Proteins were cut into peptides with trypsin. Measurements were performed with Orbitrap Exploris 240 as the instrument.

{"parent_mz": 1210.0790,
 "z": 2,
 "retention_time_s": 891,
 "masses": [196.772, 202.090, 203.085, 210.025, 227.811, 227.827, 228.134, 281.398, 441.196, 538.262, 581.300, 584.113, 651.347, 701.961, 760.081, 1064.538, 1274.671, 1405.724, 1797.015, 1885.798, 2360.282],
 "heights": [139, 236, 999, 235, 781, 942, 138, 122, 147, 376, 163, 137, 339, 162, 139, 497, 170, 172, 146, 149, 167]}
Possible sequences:
1. SHVDVIAGGLDPLMSLDAEDFAF: very likely
Formula: C108H163N25O36S; Error: +0.9 ppm; Explained intensity: 29%; Backbone bonds with an ion: 6 of 22; Residues the ladder does not order: S1-V5, A7-D11, S15-F23
Interpreted peaks: 228.134 = GGL internal, 538.262 = b5, 581.300 = b12²⁺, 651.347 = b6, 1064.538 = b11, 1274.671 = b13, 1405.724 = b14